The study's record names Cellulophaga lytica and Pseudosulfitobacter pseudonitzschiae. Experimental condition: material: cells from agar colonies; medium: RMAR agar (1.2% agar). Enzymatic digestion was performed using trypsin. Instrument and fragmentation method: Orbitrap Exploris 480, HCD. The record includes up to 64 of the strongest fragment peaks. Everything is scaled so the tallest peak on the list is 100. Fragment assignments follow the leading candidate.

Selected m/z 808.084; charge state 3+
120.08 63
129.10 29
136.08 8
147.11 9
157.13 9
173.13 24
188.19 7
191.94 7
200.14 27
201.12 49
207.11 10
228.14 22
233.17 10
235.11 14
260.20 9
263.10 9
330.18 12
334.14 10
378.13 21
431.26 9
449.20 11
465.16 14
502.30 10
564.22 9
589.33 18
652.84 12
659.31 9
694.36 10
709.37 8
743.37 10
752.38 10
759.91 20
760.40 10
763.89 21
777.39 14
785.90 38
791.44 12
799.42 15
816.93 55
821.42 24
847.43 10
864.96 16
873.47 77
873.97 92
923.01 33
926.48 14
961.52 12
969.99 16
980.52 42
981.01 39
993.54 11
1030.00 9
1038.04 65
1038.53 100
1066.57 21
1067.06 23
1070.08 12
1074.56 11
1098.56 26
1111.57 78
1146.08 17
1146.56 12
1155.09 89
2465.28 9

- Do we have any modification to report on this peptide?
  The answer is no.

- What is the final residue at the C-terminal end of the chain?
  K, that is, lysine.

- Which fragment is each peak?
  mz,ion
1038.53,y20^2+ iso1
873.97,y17^2+ iso1
1155.09,y22^2+
1111.57,y21^2+
873.47,y17^2+
1038.04,y20^2+
120.08,immonium F
816.93,y16^2+
201.12,b2
980.52,y19^2+
923.01,y18^2+
129.10,y1-H2O
200.14,LN-CO internal
173.13,a2
821.42,y8
228.14,LN internal
378.13,FDD internal
759.91,y15^2+
589.33,y6
1146.08,y22-H2O^2+
864.96,y17-NH3^2+
465.16,SFDD internal
235.11,SF internal
1146.56,y22-NH3^2+
652.84,y13^2+
330.18,b3-H2O
743.37,b14-NH3^2+
502.30,y5
207.11,SF-CO internal
260.20,y2
659.31,b6-H2O
431.26,y4
263.10,FD internal
147.11,y1
709.37,y14^2+

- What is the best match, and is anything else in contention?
  ISFDDVLNTIRGGNVTMSAGNLK, confident, 99%

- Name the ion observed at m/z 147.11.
  It is y1 at m/z 147.11: the last residue (K), charge 1+.

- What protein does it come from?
  Acriflavin resistance protein (Celly_1678, F0RAU6, Cellulophaga lytica), residues 213 to 235.

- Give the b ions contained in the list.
  b2.